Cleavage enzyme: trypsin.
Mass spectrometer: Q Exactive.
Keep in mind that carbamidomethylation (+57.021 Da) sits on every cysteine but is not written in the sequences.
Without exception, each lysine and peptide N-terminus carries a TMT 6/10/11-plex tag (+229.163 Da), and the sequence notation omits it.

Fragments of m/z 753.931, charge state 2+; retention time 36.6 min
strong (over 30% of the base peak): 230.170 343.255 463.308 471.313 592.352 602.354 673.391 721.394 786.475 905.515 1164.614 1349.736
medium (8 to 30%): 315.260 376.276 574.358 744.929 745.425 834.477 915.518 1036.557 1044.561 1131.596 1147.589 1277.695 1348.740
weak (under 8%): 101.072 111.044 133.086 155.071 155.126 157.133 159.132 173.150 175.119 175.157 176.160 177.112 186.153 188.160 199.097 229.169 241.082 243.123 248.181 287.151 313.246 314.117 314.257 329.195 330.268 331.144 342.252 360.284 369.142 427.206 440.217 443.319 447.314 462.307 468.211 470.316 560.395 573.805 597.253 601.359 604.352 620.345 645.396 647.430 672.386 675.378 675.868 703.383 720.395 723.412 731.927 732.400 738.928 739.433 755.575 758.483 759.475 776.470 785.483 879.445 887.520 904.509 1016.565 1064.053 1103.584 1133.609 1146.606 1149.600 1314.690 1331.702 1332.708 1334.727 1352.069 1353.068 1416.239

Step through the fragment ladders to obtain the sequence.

Neutral precursor mass: 1505.847 Da, from m/z 753.931 at charge 2+.

The y ladder begins at 19.018 (water plus a proton) and is read from the C-terminus:
y1 376.276: +357.258 = K(+229.16)
y2 463.308: +87.032 = S
y3 592.352: +129.044 = E
y4 721.394: +129.042 = E
y5 834.477: +113.083 = L/I
y6 905.515: +71.038 = A
y7 1036.557: +131.042 = M
y8 1164.614: +128.057 = Q
Subtract the last y ion from the whole peptide (MH+): 342.24 = L/I with the terminal +229.16

b series read N-terminus first; origin at a proton (1.007):
b1 343.255: +342.248 = L/I with the terminal +229.16
b2 471.313: +128.058 = Q
b3 602.354: +131.041 = M
b4 673.391: +71.037 = A
b5 786.475: +113.084 = L/I
b6 915.518: +129.043 = E
b7 1044.561: +129.043 = E
b8 1131.596: +87.035 = S
From the final b ion to the whole peptide (MH+ minus water): 357.25 = K(+229.16)

matched_peptide = LQMAIEESK; calculated_mass = 1505.853 Da. The ladders do not distinguish L from I.

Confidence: very high
Peak annotations:
- 101.072: imm Q
- 230.170: tag ion
- 315.260: a1
- 331.144: internal QMA
- 343.255: b1
- 376.276: y1
- 443.319: a2
- 463.308: y2
- 471.313: b2
- 573.805: y8-H2O++
- 574.358: a3
- 592.352: y3
- 602.354: b3
- 645.396: a4
- 673.391: b4
- 703.383: y4-H2O
- 721.394: y4
- 744.929: p-H2O++
- 745.425: p-NH3++
- 758.483: a5
- 786.475: b5
- 834.477: y5
- 887.520: a6
- 905.515: y6
- 915.518: b6
- 1016.565: a7
- 1036.557: y7
- 1044.561: b7
- 1131.596: b8
- 1146.606: y8-H2O
- 1147.589: y8-NH3
- 1164.614: y8